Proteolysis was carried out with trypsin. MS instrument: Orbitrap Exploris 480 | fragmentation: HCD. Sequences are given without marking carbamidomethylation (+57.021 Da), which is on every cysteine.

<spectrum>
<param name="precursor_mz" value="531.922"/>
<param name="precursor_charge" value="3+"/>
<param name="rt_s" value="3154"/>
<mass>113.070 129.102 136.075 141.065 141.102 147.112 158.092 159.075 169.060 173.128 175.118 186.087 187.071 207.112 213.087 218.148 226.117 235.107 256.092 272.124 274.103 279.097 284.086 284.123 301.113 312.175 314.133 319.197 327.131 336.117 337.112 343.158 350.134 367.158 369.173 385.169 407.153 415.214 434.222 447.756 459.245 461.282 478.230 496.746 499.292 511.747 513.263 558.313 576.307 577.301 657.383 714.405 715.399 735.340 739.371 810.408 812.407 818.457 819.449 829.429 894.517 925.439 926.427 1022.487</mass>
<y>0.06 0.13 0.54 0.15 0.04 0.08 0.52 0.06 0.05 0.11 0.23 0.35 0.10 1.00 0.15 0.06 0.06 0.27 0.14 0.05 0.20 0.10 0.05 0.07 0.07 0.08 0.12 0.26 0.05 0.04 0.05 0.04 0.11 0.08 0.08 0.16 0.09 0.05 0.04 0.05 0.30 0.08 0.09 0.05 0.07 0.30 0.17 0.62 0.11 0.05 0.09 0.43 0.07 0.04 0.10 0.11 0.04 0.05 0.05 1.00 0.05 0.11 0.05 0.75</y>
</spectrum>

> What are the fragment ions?
y1 175.118
y4 461.282
y5 576.307
y6 739.371
y7 810.408
y8 925.439
y9 1022.487
y9++ 511.747
b2 186.087
b3 301.113
b2-NH3 169.060
b3-NH3 284.086
a2 158.092
internal-DAS-H2O 256.092
internal-DAS 274.103
internal-PDA 284.123
imm Y 136.075

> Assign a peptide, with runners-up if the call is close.
NADASIPDAYDASKR
Match confidence: 99%
Likely interfering peptide: AYDGVVFHR (2+), giving b2 235.107, y2 312.175, b3 350.134, b4 407.153, y3 459.245, y4 558.313, y5 657.383, y6 714.405, y7 829.429